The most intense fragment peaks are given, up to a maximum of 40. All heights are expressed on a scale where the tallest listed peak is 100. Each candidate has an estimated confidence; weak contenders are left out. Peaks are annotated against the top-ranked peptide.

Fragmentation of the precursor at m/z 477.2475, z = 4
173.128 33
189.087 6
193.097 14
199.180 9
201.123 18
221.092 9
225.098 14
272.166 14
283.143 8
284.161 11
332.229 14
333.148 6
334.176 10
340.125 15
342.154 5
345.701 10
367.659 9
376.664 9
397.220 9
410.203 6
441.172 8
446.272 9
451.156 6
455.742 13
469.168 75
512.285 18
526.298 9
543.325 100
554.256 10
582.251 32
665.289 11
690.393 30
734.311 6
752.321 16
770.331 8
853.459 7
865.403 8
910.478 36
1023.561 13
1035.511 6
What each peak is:
332.23  y2 +K(cam)K
446.27  y3 +N
543.33  y4 +P
272.17  y4 2+
690.39  y5 +F
345.70  y5 2+
853.46  y6 +Y
910.48  y7 +G
455.74  y7 2+
1023.56  y8 +L
512.29  y8 2+
225.10  b2 +HS
340.13  b3 +D
469.17  b4 +E
582.25  b5 +L
342.15  b6 2+ +T
770.33  b7 +S
526.30  y4-NH3
451.16  b4-H2O
665.29  b6-H2O
333.15  b6-H2O 2+
752.32  b7-H2O
376.66  b7-H2O 2+
865.40  b8-H2O
1035.51  b10-H2O
441.17  a4
554.26  a5
173.13  internal SL-CO
189.09  internal TS
193.10  internal GY-CO
201.12  internal SL
221.09  internal GY
334.18  internal LGY
397.22  internal PNK(cam)
Call: HSDELTSLLGYFPNK(cam)K (70%); or HSDELTSLLGYFPNKK(cam) (5%)
Same sequence; the site is what is uncertain.
Precursor neutral mass: 1904.961 Da

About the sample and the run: Origin (species): Homo sapiens. Recorded for this sample: material: purified recombinant MRN complex with ATM and DNA; strain: Expi293F (expression host); treatment: BS3 crosslinking with 80 bp dsDNA, ATP and ATM; extract: in-gel trypsin digest. Protease used: trypsin. Instrument: Orbitrap Exploris 480. Fragments with a clear isotope pattern were recalculated as singly charged ions.